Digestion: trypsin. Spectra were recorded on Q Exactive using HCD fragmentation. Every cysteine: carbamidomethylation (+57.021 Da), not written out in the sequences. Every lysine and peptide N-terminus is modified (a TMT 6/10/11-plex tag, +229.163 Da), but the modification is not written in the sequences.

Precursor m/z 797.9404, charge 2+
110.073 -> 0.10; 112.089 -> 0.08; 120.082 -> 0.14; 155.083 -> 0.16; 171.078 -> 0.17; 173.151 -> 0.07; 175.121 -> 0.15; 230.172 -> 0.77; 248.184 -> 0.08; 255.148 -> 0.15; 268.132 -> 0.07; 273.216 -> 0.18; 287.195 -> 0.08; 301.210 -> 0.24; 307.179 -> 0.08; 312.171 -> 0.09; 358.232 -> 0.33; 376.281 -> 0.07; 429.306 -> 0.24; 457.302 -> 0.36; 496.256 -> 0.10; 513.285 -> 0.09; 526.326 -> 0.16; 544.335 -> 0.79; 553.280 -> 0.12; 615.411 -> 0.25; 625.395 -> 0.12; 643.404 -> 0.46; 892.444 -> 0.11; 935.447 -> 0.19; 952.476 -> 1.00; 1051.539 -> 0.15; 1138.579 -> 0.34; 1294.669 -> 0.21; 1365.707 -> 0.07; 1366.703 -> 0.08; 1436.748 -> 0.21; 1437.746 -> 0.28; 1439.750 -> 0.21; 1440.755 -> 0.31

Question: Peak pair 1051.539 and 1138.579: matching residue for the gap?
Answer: The gap equals 87.040 and corresponds to serine (S), which has a residue mass of 87.032.

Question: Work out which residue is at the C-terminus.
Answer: It is arginine (R).

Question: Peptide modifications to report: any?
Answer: No, there is none to report.

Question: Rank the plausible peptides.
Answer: AGVSVPGPMGPSGPR
Assignment confidence: very high, 99%
Lower-ranked matches: none in contention

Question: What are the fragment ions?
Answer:
952.476 → y10
544.335 → b4
230.172 → intact tag
643.404 → b5
457.302 → b3
1138.579 → y12
358.232 → b2
615.411 → a5
301.210 → b1
429.306 → a3
1294.669 → y14
935.447 → y10-NH3
273.216 → a1
155.083 → int PG
526.326 → b4-H2O
175.121 → y1
255.148 → y2-NH3
1051.539 → y11
625.395 → b5-H2O
553.280 → y6-NH3
496.256 → y5-NH3
312.171 → y3-NH3
513.285 → y5
112.089 → immonium R-NH3

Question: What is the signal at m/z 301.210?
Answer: It is b1 at m/z 301.210: the first residue (A), charge 1+.

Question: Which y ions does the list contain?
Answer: y1, y5, y10, y11, y12 and y14.

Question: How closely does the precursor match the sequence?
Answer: The theoretical m/z is 797.9323, which gives an error of +10.2 ppm.

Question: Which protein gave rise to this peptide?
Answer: Collagen alpha-1(I) chain (Col1a1, P11087, Mus musculus), residues 162 to 176; number of other genes with the same peptide: 1.